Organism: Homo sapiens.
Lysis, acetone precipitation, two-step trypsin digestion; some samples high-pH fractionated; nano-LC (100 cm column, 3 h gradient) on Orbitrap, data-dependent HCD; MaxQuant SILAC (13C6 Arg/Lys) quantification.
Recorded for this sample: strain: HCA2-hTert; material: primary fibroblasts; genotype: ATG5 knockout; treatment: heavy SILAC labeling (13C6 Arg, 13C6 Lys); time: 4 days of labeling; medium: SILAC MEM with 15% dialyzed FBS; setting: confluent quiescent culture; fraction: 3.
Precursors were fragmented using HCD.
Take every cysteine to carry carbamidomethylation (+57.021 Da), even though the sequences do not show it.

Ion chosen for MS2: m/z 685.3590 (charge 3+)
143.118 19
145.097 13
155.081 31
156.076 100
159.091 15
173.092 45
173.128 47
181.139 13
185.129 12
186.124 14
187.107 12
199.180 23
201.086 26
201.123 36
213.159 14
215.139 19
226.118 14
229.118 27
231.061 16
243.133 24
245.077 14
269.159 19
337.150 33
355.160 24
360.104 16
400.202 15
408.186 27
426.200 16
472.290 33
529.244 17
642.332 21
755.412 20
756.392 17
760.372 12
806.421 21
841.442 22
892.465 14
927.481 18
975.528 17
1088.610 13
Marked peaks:
m/z 156.076: y1
m/z 269.159: y2
m/z 400.202: y3
m/z 529.244: y4
m/z 642.332: y5
m/z 755.412: y6
m/z 756.392: y12^2+
m/z 841.442: y14^2+
m/z 927.481: y16^2+
m/z 201.086: b2
m/z 355.160: b4-H2O
m/z 426.200: b5-H2O
m/z 173.092: a2
First choice: EAATAVEQEKEILLEMIH (90%)
PTMs: none; Chemical formula: C89H148N22O31S; Error: +7.3 ppm; Backbone bonds with an ion: 9 of 17; From protein: BAG family molecular chaperone regulator 2 (BAG2, O95816); Protein's organism: Homo sapiens; Measured neutral mass: 2053.055 Da; Stretches of unproven order: E1-A2, A3-T4, A5-V6, E7-I12